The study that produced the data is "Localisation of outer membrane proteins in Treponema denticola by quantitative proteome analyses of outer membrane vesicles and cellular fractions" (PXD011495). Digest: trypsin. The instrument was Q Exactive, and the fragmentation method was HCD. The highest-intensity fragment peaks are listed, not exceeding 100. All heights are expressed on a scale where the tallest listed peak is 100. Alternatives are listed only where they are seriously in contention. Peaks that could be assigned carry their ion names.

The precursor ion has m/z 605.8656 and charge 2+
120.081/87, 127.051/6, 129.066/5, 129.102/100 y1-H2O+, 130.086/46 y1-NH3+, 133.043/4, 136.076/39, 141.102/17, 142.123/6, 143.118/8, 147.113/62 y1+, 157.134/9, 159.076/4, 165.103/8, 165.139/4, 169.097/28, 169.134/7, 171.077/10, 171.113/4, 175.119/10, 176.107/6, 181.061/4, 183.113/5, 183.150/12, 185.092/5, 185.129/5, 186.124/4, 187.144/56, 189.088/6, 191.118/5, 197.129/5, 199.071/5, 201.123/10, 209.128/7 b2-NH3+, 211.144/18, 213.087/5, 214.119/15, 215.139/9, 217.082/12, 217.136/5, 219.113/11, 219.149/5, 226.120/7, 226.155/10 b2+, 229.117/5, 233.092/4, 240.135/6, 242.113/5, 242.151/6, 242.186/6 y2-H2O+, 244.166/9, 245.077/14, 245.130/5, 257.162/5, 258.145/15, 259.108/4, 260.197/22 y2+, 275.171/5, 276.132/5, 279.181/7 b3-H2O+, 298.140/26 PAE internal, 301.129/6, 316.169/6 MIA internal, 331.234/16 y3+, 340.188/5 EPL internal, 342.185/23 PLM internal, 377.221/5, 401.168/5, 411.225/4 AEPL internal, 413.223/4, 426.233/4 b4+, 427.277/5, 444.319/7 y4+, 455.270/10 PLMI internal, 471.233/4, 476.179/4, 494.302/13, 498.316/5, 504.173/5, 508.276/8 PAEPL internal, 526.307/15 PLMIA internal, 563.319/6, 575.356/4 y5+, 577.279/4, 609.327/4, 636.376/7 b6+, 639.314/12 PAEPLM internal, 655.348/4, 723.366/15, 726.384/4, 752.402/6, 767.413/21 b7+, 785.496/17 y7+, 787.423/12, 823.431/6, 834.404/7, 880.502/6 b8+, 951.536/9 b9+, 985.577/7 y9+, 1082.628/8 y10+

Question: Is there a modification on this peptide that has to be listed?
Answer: No, nothing to report.

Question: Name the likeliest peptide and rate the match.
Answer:
1. KPAEPLMIAIK (confident)

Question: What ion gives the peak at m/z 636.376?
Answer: You are looking at b6+ at m/z 636.376, which corresponds to the first 6 residues (KPAEPL), charge 1+.

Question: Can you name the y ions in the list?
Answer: y1, y2, y3, y4, y5, y7, y9 and y10.

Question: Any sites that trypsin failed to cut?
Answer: It has none.

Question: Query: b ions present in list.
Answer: b2, b4, b6, b7, b8 and b9.